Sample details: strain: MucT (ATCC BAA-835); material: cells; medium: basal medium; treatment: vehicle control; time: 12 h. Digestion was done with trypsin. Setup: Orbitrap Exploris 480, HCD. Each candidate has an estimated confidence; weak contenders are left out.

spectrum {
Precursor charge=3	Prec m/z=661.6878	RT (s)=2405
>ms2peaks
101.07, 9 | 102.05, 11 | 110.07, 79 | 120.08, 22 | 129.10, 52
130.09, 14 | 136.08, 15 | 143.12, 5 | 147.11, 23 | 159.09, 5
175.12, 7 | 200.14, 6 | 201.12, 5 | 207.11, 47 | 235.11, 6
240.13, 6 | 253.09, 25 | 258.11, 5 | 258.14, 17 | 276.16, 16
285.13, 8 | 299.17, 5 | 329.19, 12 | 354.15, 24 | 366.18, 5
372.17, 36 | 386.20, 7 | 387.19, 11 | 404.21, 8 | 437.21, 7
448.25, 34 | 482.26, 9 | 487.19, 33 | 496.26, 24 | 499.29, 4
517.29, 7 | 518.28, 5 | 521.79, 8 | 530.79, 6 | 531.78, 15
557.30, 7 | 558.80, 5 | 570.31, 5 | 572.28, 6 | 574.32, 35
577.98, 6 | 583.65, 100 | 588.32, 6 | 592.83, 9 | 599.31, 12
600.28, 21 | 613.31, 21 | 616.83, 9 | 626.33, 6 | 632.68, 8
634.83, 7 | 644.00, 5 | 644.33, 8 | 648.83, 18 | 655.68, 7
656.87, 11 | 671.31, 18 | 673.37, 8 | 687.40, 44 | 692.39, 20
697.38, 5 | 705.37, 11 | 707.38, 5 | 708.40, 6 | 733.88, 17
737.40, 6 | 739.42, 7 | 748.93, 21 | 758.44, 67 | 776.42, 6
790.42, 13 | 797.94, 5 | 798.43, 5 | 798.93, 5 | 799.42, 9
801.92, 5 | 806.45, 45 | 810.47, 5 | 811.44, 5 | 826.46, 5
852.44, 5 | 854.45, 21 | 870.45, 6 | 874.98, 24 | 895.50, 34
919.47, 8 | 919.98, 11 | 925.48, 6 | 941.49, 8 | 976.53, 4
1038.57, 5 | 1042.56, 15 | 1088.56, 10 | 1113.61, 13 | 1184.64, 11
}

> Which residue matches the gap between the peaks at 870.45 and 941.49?
A gap of 71.04 fits alanine (A), residue mass 71.04.

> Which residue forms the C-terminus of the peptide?
The residue is lysine (K).

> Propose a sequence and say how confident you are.
SFHDLAKAAFHALGLQEK (0.99)

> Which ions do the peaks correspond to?
ion	m/z
imm(Q)	101.07
imm(E)	102.05
imm(H)	110.07
imm(F)	120.08
y1-H2O	129.10
y1-NH3	130.09
y1	147.11
int. AK	200.14
a2	207.11
b2	235.11
int. HD	253.09
int. QE	258.11
y2-H2O	258.14
y2	276.16
int. FH	285.13
int. GLQ	299.17
b3-H2O	354.15
int. HDL	366.18
b3	372.17
y3-H2O	386.20
y3-NH3	387.19
y3	404.21
int. HDLA	437.21
y8^2	448.25
b4	487.19
y4-H2O	499.29
y4	517.29
y9^2	521.79
y10^2	557.30
a5	572.28
y5	574.32
y16^3	583.65
y11^2	592.83
b5	600.28
b11^2	613.31
y17^3	632.68
b12^2	648.83
precursor-H2O^3	655.68
y12^2	656.87
b6	671.31
y6	687.40
y13^2	692.39
b13^2	705.37
b14^2	733.88
y14^2	748.93
y7	758.44
b15^2	790.42
y15-NH3^2	797.94
y15^2	806.45
b8-H2O	852.44
b16^2	854.45
b8	870.45
y16^2	874.98
y8	895.50
b9	941.49
y9	1042.56
b10	1088.56
y10	1113.61
y11	1184.64